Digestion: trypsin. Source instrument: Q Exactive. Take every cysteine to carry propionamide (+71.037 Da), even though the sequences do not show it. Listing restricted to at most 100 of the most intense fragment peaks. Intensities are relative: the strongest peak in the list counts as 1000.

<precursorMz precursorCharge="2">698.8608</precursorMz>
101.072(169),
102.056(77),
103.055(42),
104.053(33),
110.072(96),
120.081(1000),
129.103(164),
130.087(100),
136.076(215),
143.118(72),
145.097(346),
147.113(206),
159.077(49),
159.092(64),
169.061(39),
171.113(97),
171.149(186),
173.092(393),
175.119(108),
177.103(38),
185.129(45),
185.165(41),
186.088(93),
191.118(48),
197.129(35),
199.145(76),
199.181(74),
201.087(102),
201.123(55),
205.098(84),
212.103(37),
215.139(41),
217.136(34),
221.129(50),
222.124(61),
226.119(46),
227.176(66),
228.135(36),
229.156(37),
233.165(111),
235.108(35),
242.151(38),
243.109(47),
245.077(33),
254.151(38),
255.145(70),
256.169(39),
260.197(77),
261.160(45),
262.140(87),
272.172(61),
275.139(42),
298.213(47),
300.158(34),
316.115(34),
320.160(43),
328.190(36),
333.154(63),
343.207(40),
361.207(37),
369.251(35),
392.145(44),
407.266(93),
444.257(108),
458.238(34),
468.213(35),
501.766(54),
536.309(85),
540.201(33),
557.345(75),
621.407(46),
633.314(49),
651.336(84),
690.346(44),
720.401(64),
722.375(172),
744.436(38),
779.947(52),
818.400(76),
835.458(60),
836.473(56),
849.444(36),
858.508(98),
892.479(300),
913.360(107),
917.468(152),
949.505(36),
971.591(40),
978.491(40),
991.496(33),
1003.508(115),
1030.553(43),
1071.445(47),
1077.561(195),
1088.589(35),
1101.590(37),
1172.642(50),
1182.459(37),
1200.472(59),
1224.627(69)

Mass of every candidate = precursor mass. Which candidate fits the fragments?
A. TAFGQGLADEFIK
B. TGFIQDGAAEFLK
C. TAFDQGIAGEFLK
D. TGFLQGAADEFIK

A, TAFGQGLADEFIK. How many b and y ions match? 12 for A, 6 for B, 8 for C and 8 for D.

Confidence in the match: very strong
Peaks accounted for:
ion	m/z
immonium Q	101.07
immonium E	102.06
immonium F	120.08
y1-H2O	129.10
y1-NH3	130.09
internal-GL-CO	143.12
a2	145.10
y1	147.11
internal-GL	171.11
b2	173.09
internal-FG-CO	177.10
internal-LA	185.13
internal-GQ	186.09
internal-FG	205.10
internal-FI-CO	233.17
internal-GLA	242.15
internal-GQG	243.11
internal-DE	245.08
y2	260.20
internal-FI	261.16
internal-LAD	300.16
internal-ADE	316.12
b3	320.16
internal-FGQ	333.15
internal-DEF	392.15
y3	407.27
y9-H2O^2	501.77
y4	536.31
y5	651.34
parent-NH3^2	690.35
y6	722.38
y7	835.46
y8	892.48
y9-NH3	1003.51
y10	1077.56
y11	1224.63